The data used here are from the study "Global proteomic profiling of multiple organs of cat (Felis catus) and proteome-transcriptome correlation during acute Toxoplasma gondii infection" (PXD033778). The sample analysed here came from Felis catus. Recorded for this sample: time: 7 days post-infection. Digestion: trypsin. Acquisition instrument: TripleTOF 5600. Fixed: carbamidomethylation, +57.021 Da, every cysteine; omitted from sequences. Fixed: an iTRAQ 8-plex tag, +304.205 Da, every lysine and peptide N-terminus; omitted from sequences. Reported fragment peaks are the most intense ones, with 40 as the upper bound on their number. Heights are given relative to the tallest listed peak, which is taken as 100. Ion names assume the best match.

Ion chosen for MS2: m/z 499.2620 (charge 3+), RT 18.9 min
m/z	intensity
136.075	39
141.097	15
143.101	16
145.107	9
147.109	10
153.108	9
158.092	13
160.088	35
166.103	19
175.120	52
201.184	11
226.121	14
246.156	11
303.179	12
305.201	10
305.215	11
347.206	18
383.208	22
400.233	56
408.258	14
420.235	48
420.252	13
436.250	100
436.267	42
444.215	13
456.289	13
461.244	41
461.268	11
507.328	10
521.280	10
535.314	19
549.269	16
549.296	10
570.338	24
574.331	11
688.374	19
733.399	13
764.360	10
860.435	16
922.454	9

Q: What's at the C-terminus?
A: R (arginine).

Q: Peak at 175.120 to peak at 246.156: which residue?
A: Gap of 71.036 observed, consistent with residue mass 71.037 for alanine (A).

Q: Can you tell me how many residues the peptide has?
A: 11 amino acid residues.

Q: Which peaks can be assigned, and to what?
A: 158.092 y1-NH3; 175.120 y1; 246.156 y2; 305.215 intact tag; 347.206 y3; 408.258 a1; 436.250 b1; 444.215 y4-NH3; 461.244 y4; 507.328 a2; 535.314 b2; 574.331 y5; 688.374 y6; 860.435 y8; 922.454 b6

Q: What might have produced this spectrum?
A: MVTGDNINTAR, 99%

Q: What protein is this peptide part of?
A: Calcium-transporting ATPase (ATP2B3, A0ABI7VRQ7), residues 968 to 978 (other genes whose proteins hold it: 3).

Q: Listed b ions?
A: b1, b2 and b6.

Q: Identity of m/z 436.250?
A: The ion observed at m/z 436.250 is b1. It represents the first residue (M), charge 1+.

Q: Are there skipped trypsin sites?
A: None.